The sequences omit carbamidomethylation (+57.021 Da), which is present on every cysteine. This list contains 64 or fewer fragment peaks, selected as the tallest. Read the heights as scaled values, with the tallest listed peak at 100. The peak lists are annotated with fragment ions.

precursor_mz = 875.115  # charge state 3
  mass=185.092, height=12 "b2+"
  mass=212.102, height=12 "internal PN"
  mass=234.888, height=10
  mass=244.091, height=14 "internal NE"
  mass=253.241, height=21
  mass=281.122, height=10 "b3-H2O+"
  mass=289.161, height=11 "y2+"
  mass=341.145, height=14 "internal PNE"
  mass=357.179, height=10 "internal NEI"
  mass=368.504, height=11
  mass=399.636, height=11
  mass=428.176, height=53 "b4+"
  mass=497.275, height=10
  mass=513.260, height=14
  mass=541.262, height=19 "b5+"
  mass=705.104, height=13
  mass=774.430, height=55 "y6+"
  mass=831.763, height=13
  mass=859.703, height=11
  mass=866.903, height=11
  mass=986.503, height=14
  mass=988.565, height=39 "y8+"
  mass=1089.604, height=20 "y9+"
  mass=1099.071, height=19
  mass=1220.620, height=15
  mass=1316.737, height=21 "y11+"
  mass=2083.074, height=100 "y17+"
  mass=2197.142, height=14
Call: SPNEILNEWSHNLTTLMQLLNR
Chance of being right: 90%
Modified residues: none; Chemical formula: C114H183N33O36S; Theoretical neutral mass: 2622.3224 Da; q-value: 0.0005; Neutral mass: 2622.323 Da

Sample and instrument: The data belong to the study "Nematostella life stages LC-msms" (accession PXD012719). Sample: Nematostella vectensis. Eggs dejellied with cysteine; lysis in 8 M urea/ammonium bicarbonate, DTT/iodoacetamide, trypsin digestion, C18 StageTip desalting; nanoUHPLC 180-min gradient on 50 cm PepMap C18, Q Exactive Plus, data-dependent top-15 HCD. Proteolysis: trypsin. Fragments with a clear isotope pattern were recalculated as singly charged ions.